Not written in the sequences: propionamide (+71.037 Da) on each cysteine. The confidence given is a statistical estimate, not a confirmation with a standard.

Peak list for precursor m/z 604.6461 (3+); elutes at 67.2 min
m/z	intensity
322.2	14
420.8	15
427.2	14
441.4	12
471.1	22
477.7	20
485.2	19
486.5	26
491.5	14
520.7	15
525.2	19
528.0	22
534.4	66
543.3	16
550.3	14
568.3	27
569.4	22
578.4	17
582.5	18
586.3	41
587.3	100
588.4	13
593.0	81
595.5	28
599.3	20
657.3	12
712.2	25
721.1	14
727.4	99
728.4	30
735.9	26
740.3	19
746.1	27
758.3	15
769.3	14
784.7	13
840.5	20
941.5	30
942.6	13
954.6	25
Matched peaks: 322.2 is y2 | 485.2 is y3 | 599.3 is y4 | 727.4 is y5 | 840.5 is y6 | 420.8 is y6++ | 941.5 is y7 | 471.1 is y7++ | 528.0 is y8++ | 578.4 is y9++ | 721.1 is y12++ | 586.3 is b5 | 657.3 is b6 | 543.3 is b10++ | 746.1 is b13++ | 568.3 is b5-H2O | 954.6 is b9-H2O | 534.4 is b10-H2O++ | 728.4 is y5 iso1 | 942.6 is y7 iso1
Likeliest peptide: ENQTLATITLQNYFR
ID confidence: high, 99%
Modified residues: none
Share of listed intensity explained: 52%
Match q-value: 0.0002
Residues the ladder does not order: E1-Q3, T4-L5, F14-R15

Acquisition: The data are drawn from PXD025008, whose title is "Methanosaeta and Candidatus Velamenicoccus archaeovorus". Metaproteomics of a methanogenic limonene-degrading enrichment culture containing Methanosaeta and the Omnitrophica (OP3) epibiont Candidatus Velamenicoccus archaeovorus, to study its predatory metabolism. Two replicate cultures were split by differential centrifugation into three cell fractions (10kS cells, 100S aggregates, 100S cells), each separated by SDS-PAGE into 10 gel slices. Sample details: run type: fraction series; organism: Methanosaeta and Candidatus Velamenicoccus archaeovorus (enrichment culture); material: cells; medium: methanogenic medium with limonene as carbon source; extract: 10 000 S pellet (10kS cells); fraction: gel slice 02. Digestion protease: trypsin. Setup: LTQ Orbitrap Velos, CID. Fragment m/z values are accurate only to about 0.5.